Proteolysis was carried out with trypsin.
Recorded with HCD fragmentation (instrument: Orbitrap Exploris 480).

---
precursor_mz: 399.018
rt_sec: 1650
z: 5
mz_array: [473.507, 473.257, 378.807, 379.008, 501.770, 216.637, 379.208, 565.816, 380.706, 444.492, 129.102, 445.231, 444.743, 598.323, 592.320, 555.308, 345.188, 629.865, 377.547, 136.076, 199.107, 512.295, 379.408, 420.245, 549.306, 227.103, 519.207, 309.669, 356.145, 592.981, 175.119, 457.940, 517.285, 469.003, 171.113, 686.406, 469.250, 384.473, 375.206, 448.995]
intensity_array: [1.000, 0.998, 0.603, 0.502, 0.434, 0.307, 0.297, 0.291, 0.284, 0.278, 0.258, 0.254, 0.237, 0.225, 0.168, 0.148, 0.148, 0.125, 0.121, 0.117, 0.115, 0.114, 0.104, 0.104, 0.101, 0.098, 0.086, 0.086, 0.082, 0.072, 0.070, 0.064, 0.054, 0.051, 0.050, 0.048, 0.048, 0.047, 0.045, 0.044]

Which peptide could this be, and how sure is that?
TPEEYLKKLEAAGETRR
Certainty: 99%
Alternative assignments: none in contention

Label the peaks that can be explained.
imm(Y) 136.08 | a2 171.11 | y1 175.12 | b2 199.11 | y3++ 216.64 | y5++ 309.67 | y6++ 345.19 | int PEE 356.15 | y10+++ 377.55 | y16^5 378.81 | y16^5 isotope 379.01 | y16^5 2nd isotope 379.21 | y16^5 3rd isotope 379.41 | y7++ 380.71 | y11+++ 420.25 | y8++ 445.23 | y12+++ 457.94 | y9++ 501.77 | y13+++ 512.30 | int PEEY 519.21 | y14+++ 555.31 | y10++ 565.82 | y15+++ 598.32 | y11++ 629.87 | y12++ 686.41